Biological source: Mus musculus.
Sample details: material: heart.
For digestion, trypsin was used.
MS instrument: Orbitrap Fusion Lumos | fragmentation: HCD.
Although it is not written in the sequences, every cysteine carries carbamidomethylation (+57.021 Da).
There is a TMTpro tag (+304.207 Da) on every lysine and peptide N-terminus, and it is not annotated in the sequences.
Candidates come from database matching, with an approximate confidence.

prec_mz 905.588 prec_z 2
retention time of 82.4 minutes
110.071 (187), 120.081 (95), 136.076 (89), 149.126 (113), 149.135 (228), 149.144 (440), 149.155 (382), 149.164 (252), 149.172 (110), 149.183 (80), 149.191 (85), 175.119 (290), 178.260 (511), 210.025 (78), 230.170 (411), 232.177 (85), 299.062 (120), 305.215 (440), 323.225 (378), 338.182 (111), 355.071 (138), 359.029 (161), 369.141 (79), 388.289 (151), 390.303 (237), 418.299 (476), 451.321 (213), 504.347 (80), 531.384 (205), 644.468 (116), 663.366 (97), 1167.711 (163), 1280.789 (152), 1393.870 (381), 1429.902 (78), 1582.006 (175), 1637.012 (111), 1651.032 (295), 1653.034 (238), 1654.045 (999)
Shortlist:
1. ILIAKPIMFR (prob. 99%)
Modified residues: only the fixed ones; Molecular formula: C74[13C]14H150N16[15N]4O17S; Explained intensity: 22%; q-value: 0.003; Source protein: Ras GTPase-activating protein-binding protein 2 (G3bp2, P97379); Location: 388-397; Residues whose order the peaks leave open: A4-K5, P6-F9
Identified fragments: 120.081 = F immonium, 175.119 = y1, 305.215 = whole tag, 390.303 = a1, 418.299 = b1, 531.384 = b2, 644.468 = b3, 663.366 = y5